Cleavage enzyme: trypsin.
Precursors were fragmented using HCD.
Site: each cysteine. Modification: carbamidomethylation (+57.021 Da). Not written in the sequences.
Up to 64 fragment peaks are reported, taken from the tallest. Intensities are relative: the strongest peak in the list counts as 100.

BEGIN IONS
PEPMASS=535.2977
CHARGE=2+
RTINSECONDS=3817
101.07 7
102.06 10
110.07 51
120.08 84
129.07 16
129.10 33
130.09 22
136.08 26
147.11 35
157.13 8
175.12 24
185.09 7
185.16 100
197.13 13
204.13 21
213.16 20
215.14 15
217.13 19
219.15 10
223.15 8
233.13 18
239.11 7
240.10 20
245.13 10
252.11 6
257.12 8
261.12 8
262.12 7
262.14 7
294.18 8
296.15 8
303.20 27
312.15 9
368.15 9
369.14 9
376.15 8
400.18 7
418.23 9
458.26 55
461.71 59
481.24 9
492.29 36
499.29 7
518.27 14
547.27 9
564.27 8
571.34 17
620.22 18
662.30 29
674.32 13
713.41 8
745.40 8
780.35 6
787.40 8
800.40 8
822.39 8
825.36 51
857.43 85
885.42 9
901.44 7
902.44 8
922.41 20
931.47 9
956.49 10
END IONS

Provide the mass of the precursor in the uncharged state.
First m/z − 1.00728, then × 2: 1068.581 Da.

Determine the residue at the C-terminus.
K = lysine.

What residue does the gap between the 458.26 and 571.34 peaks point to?
gap=113.08; residue=leucine or isoleucine (L/I); residue mass=113.08

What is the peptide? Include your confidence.
- LVGGGDLPVDK (confidence 0.99)

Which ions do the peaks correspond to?
129.10  y1-18
130.09  y1-17
147.11  y1
185.16  a2
213.16  b2
262.14  y2
312.15  internal PVD
458.26  y4
481.24  b6-18
571.34  y5
857.43  y9
Probable second peptide in the scan: FPYDEDVGK, charge 2, m/z 535.24; its peaks: y2 204.13, b2 245.13, y3 303.20, y4 418.23, y5 547.27, y6 662.30, y7 825.36, y8 922.41